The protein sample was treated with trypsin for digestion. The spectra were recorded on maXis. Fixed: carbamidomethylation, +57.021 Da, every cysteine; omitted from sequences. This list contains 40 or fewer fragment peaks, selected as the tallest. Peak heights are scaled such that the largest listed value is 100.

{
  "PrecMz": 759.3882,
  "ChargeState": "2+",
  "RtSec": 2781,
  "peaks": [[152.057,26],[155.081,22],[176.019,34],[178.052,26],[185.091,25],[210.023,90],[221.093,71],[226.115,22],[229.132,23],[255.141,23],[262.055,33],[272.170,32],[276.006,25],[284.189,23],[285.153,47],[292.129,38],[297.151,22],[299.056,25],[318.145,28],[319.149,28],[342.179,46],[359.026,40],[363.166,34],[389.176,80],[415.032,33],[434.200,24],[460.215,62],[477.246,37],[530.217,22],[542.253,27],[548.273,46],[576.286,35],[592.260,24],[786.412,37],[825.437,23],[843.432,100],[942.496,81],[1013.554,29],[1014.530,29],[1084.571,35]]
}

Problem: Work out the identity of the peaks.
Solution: {"272.170": "y2", "786.412": "y8", "843.432": "y9", "942.496": "y10", "1013.554": "y11", "1084.571": "y12", "221.093": "b2", "292.129": "b3", "363.166": "b4", "434.200": "b5", "576.286": "b7", "255.141": "y2-NH3", "825.437": "y9-H2O", "285.153": "int. AAAA"}

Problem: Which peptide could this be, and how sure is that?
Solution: {"YGAAAAAVGGGDTALPR": "very strong"}

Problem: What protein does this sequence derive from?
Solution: Uncharacterized protein (CHLRE_04g221800v5, A0A2K3DUB1), residues 174 to 190.